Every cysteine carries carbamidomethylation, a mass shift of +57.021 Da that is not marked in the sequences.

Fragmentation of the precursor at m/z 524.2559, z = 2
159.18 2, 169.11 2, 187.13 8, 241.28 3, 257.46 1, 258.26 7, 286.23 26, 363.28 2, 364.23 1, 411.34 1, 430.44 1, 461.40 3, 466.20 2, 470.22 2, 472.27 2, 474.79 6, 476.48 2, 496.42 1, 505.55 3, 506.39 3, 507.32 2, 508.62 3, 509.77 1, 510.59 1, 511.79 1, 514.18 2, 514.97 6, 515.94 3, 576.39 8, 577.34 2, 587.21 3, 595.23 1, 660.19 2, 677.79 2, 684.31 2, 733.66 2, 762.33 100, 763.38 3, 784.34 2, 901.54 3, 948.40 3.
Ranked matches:
* VWWDWQK - 99%
Modifications: none | Calculated monoisotopic mass: 1046.4974 Da | Measured neutral mass: 1046.497 Da | Order not fixed by the main ion series: W5-Q6
Assignments: y5 762.33; b2 286.23; y4 576.39; y6++ 474.79; b6 901.54; y5 isotope 763.38; b4 587.21; y3 461.40; y6 948.40; y4 isotope 577.34

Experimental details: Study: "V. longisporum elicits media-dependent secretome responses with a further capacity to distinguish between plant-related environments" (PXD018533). The origin of the sample is Verticillium longisporum. Supernatant proteins precipitated with TCA/acetone, separated by 12% SDS-PAGE, lanes cut into ten slices, in-gel trypsin digestion; C18 PepMap nano-LC with LTQ Velos Pro MS/MS; Proteome Discoverer Sequest/Mascot search, spectral counting. Conditions of this sample: strain: Vl43; material: culture supernatant (exoproteome); medium: simulated xylem medium; time: 4 days in test medium after 4 days pre-culture. Proteins were cut into peptides with trypsin. Note that the data were acquired on LTQ Orbitrap Velos with CID fragmentation. Expect fragment mass errors of up to 0.5 m/z.